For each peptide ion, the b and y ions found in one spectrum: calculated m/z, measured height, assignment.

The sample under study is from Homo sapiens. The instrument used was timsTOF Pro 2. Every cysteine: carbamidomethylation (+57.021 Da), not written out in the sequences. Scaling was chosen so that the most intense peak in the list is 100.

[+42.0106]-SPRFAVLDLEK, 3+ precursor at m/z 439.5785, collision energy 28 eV
(1041.573,16) (b9) | (813.462,100) (b7) | (716.419,13) (y6) | (617.350,22) (y5) | (545.816,24) (y9^2) | (504.266,20) (y4) | (407.235,27) (b7^2) | (350.692,28) (b6^2)

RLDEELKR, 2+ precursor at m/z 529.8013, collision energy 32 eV
(902.494,36) (y7) | (884.484,55) (b7) | (789.410,50) (y6) | (674.383,59) (y5) | (545.341,84) (y4) | (416.298,62) (y3) | (303.214,100) (y2)

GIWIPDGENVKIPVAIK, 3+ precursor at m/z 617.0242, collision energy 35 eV
(981.646,24) (y9) | (867.603,31) (y8) | (768.534,53) (y7) | (746.940,36) (y14^2) | (690.398,100) (y13^2) | (682.356,14) (b6) | (641.872,55) (y12^2) | (640.439,41) (y6)
(584.358,43) (y11^2) | (527.355,28) (y5) | (491.326,46) (y9^2) | (470.276,20) (b4) | (430.302,34) (y4) | (357.192,87) (b3) | (331.234,11) (y3) | (260.197,42) (y2)

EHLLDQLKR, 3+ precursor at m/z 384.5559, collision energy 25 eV
(885.552,61) (y7) | (772.468,52) (y6) | (659.383,91) (y5) | (608.304,55) (b5) | (544.357,42) (y4) | (493.277,45) (b4) | (443.279,68) (y7^2) | (416.298,53) (y3)
(386.737,86) (y6^2) | (380.193,65) (b3) | (330.195,100) (y5^2) | (303.214,69) (y2) | (267.109,82) (b2)

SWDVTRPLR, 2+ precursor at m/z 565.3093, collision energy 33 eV
(955.500,86) (b8) | (856.500,80) (y7) | (745.363,63) (b6) | (741.473,77) (y6) | (642.405,40) (y5) | (589.262,76) (b5) | (389.146,100) (b3) | (385.256,95) (y3)

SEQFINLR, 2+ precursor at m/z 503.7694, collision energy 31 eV
(919.500,36) (y7) | (790.457,100) (y6) | (662.398,92) (y5) | (605.293,27) (b5) | (515.330,56) (y4) | (492.209,38) (b4) | (402.246,35) (y3) | (345.140,66) (b3)
(288.203,51) (y2)